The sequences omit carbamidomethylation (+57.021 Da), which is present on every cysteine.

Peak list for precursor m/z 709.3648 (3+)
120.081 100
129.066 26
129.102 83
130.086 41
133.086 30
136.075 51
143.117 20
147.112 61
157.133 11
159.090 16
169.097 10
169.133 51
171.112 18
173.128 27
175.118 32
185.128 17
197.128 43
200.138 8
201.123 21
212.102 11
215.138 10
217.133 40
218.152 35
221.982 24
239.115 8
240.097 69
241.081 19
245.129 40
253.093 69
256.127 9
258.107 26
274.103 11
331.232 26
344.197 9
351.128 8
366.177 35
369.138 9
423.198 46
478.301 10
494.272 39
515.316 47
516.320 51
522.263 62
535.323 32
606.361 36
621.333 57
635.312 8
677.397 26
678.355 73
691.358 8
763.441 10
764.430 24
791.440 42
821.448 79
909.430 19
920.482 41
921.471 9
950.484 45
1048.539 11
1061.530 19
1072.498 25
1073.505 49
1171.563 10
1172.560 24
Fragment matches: 120.081 -> immonium F | 129.066 -> internal AG | 129.102 -> y1-H2O | 130.086 -> y1-NH3 | 143.117 -> internal LG-CO | 147.112 -> y1 | 157.133 -> internal IA-CO | 171.112 -> internal LG | 185.128 -> internal IA | 200.138 -> y2-H2O | 201.123 -> y2-NH3 | 212.102 -> b4(2+) | 218.152 -> y2 | 240.097 -> internal EQ-H2O | 253.093 -> b2 | 258.107 -> internal EQ | 274.103 -> internal EGS | 331.232 -> y3 | 366.177 -> b3 | 423.198 -> b4 | 478.301 -> y4 | 494.272 -> a5 | 522.263 -> b5 | 535.323 -> y5 | 606.361 -> y6 | 621.333 -> b6 | 677.397 -> y7 | 678.355 -> b7 | 763.441 -> a8 | 764.430 -> y8 | 791.440 -> b8 | 821.448 -> y9 | 920.482 -> b9 | 950.484 -> y10 | 1048.539 -> b10 | 1061.530 -> y11-NH3
Putative IDs:
1. DHLGVVGLEQQEGSAAGFIAK, firm, 99%
Formula: C93H148N26O31; Theoretical neutral mass: 2125.0804 Da; Mass error: -3.7 ppm; Explained intensity: 66%; Cleavages seen: 19 of 20; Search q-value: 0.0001; Taxon: Mus musculus

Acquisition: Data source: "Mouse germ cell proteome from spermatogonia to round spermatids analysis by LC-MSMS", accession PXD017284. Organism: Mus musculus. Proteomic profiling of mouse male germ cells isolated at nine sub-stages of spermatogenesis, from spermatogonia through meiosis to round spermatids. Each sample's peptides were split into five high-pH fractions and each fraction was analysed three times. Digestion enzyme: trypsin. Acquisition details: instrument Q Exactive HF, fragmentation HCD.